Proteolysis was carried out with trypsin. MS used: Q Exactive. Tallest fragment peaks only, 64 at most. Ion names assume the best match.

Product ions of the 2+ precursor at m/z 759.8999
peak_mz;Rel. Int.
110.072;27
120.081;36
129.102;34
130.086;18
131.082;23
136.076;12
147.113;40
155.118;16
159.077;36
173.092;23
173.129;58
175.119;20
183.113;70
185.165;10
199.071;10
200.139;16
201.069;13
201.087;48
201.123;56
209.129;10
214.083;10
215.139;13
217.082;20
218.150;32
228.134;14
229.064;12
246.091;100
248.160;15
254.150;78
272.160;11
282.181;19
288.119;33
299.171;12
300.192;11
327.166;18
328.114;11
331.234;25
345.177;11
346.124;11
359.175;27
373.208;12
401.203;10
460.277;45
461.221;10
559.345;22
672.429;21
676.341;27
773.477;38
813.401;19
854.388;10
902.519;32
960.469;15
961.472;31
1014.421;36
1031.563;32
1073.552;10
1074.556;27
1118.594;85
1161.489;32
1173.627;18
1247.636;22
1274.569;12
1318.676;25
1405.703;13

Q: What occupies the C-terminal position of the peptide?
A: K (lysine).

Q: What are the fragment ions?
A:
- y1-18, 129.102
- y1-17, 130.086
- int(SA-28), 131.082
- y1, 147.113
- int(SA), 159.077
- int(AE-28), 173.092
- a2, 173.129
- b2-18, 183.113
- int(ES-18), 199.071
- y2-18, 200.139
- int(AE), 201.087
- b2, 201.123
- int(TL), 215.139
- int(ES), 217.082
- y2, 218.150
- b3-18, 254.150
- b3, 272.160
- int(SAE), 288.119
- int(ESE-18), 328.114
- y3, 331.234
- int(ESE), 346.124
- a4, 373.208
- b4, 401.203
- y4, 460.277
- y5, 559.345
- y6, 672.429
- y7, 773.477
- y8, 902.519
- y9, 1031.563
- y10, 1118.594
- y11, 1247.636
- y12, 1318.676
- y13, 1405.703

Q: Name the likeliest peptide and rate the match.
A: LSAESEETLVELAK, firm